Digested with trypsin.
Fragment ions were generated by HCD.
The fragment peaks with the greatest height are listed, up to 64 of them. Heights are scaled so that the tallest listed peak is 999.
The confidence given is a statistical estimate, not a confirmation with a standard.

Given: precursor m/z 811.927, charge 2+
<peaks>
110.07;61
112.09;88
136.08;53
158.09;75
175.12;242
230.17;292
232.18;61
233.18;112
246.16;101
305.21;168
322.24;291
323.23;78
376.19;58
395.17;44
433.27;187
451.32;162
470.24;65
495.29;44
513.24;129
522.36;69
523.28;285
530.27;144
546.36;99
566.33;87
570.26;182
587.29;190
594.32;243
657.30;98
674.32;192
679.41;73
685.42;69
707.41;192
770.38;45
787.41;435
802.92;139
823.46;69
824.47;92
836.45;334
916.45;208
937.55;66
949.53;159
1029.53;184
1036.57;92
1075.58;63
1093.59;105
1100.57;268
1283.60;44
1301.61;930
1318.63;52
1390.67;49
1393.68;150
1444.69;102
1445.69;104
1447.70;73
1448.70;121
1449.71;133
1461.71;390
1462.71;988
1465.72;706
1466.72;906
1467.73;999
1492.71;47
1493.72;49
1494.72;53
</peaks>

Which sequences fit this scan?
(tmtpro)-W(diox)AIELSGPGGGSR (highly likely)

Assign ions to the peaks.
imm. R-NH3 112.09
y1-NH3+ 158.09
y1+ 175.12
cleaved tag 305.21
y4+ 376.19
a1+ 495.29
y6-NH3+ 513.24
b1+ 523.28
y6+ 530.27
a2+ 566.33
y7-NH3+ 570.26
y7+ 587.29
b2+ 594.32
y8-NH3+ 657.30
y8+ 674.32
a3+ 679.41
b3+ 707.41
y9-NH3+ 770.38
y9+ 787.41
precursor-H2O++ 802.92
b4+ 836.45
y10+ 916.45
b5+ 949.53
y11+ 1029.53
b6+ 1036.57
b7-H2O+ 1075.58
b7+ 1093.59
y12+ 1100.57

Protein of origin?
ER membrane protein complex subunit 4 (EMC4, Q5J8M3, Homo sapiens), residues 17 to 29.

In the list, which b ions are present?
b1, b2, b3, b4, b5, b6 and b7.